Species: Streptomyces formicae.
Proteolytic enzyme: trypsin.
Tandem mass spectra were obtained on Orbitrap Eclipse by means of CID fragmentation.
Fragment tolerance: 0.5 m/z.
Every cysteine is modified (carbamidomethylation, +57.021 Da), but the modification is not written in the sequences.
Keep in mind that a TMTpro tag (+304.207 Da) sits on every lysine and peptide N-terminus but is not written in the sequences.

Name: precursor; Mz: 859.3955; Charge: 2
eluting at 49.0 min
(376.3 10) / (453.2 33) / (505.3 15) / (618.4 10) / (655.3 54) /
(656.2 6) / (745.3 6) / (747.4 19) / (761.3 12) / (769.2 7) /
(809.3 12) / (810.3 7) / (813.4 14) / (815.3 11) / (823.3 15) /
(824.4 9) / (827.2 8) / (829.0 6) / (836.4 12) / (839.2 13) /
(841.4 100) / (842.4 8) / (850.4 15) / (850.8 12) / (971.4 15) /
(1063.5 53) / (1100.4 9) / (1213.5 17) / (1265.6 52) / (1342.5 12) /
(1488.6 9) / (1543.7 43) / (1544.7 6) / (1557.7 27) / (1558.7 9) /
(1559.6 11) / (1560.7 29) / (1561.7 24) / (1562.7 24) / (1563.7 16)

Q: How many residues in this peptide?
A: It has 12 residues.

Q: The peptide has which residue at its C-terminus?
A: Arginine, symbol R.

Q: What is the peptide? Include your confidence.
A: AEIENSDSDYDR [very high]

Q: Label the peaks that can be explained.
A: 453.2 [y3], 655.3 [y5], 971.4 [y8], 1100.4 [y9], 1213.5 [y10], 1342.5 [y11], 376.3 [b1], 505.3 [b2], 618.4 [b3], 747.4 [b4], 1063.5 [b7], 1265.6 [b9], 1543.7 [b11], 839.2 [y7-H2O], 850.4 [precursor-H2O 2+], 656.2 [y5 iso1], 1544.7 [b11 iso1]

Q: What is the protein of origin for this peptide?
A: Chaperonin GroEL (groL, A0ABY3WTB7), residues 349 to 360; it is shared, with other genes numbering 1.

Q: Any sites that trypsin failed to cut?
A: Zero.

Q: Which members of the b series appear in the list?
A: b1, b2, b3, b4, b7, b9 and b11.

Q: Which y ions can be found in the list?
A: y3, y5, y8, y9, y10 and y11.